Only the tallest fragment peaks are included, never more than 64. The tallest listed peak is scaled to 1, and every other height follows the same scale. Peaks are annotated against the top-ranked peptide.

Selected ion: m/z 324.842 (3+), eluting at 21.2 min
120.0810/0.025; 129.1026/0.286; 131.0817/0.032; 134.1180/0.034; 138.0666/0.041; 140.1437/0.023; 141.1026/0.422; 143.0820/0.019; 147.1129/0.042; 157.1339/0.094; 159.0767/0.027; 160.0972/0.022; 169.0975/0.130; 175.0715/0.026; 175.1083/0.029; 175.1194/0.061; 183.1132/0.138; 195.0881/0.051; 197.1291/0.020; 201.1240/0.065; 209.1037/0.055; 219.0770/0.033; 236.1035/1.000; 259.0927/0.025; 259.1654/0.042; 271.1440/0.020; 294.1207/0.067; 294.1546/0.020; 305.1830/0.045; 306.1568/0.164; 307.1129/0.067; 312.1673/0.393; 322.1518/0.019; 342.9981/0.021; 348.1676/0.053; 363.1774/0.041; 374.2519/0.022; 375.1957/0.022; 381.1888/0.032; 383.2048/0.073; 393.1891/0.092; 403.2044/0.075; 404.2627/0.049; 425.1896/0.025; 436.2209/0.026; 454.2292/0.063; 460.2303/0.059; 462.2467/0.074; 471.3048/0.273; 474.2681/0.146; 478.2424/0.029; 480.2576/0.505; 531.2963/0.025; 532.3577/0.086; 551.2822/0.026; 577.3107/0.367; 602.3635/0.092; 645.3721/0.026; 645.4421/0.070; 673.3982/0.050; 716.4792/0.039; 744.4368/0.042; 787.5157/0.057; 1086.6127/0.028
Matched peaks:
175.0715,a2
175.1194,y1
374.2519,y3
471.3048,y4
Leading candidate: DSADIPKAR, probability 0.45; SSNLPVNNK, probability 0.15

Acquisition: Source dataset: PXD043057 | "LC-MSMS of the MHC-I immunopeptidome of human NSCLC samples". The sample analysed here came from Homo sapiens. Sample details: material: lung tumor tissue; clinical group: non-small cell lung carcinoma; extract: MHC class I immunoprecipitation (W6/32), eluted peptides. Protease: none. The experiment used orbitrap as its mass spectrometer.